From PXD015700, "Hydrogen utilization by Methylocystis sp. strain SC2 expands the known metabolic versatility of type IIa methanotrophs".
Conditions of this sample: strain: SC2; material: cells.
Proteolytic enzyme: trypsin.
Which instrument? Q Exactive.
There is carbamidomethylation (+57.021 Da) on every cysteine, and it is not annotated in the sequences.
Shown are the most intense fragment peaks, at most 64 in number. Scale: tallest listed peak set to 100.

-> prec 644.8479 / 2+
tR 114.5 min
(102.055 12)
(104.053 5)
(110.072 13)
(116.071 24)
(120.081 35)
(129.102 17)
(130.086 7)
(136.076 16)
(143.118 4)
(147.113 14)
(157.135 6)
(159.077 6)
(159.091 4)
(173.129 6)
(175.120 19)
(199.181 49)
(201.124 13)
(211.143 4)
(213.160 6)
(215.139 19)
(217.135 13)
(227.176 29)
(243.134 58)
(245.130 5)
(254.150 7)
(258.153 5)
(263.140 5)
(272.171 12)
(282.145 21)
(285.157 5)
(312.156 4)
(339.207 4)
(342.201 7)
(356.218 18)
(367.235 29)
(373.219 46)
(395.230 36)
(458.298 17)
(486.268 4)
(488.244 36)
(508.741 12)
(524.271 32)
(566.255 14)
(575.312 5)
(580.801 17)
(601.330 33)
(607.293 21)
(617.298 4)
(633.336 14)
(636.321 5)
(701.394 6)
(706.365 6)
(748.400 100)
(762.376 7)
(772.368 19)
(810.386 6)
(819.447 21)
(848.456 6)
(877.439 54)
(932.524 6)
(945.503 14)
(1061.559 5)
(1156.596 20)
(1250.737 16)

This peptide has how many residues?
Its length is 11 residues.

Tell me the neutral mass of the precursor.
Subtract 1.00728 from the m/z and multiply the result by 2: 1287.681 Da.

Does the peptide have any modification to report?
None to report.

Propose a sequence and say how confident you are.
#1 QAVLEFLDTRP [0.98]

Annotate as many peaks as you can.
102.055 [imm E], 116.071 [y_1+], 120.081 [imm F], 213.160 [int(VL)], 215.139 [int(LE-CO)], 243.134 [int(LE)], 272.171 [y_2+], 282.145 [b_3-NH3+], 342.201 [int(VLE)], 373.219 [y_3+], 395.230 [b_4-NH3+], 486.268 [int(LDTR)], 488.244 [y_4+], 524.271 [b_5-NH3+], 601.330 [y_5+], 748.400 [y_6+], 877.439 [y_7+], 1156.596 [b_10-NH3+]

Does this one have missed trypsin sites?
None present.

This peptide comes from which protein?
Alpha/beta hydrolase (F7D13_12550, A0ABX6EJB1, Methylocystis rosea), residues 245 to 255 (other genes whose proteins hold it: 1).

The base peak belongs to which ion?
The ion y_6+ accounts for m/z 748.400: the last 6 residues (FLDTRP), charge 1+.

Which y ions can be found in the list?
y1, y2, y3, y4, y5, y6 and y7.